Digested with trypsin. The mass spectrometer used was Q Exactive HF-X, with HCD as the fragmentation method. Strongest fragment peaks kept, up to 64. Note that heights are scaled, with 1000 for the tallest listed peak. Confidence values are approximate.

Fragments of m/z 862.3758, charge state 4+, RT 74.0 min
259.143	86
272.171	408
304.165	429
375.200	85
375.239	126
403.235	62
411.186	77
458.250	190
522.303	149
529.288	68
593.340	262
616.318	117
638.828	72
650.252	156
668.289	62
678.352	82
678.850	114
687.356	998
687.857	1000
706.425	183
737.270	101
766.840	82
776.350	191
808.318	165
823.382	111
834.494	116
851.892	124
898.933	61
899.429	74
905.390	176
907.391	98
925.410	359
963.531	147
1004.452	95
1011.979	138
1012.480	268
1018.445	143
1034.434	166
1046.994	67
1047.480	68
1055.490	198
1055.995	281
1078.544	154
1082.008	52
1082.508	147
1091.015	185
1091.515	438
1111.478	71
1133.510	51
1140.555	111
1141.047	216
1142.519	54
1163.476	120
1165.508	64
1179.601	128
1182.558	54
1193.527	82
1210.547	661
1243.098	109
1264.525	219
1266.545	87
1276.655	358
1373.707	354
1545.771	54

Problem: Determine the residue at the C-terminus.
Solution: Residue: arginine (R).

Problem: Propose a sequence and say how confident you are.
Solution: NLIHGSDGGESAQHEIGM[Oxidation]WFTEEEC[Carbamidomethyl]SAWPR
ID confidence: 0.99

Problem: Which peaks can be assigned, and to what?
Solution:
ion	m/z
y2	272.171
y3	458.250
y4	529.288
y5	616.318
y6	776.350
y7	905.390
y8	1034.434
y9	1163.476
y10	1264.525
y29^3+	1111.478
b15^2+	766.840
b16^2+	823.382
b17^2+	851.892
b18^2+	925.410
b19^2+	1018.445
b21-H2O^2+	1133.510
Probably mixed in: VGFVASPEHDGNPPTDEQLASFLR [z=3] - b3 304.165, b4 403.235, y4 522.303, y5 593.340, y6 706.425, y9 1078.544, y10 1179.601, b12 1210.547, y11 1276.655, y12 1373.707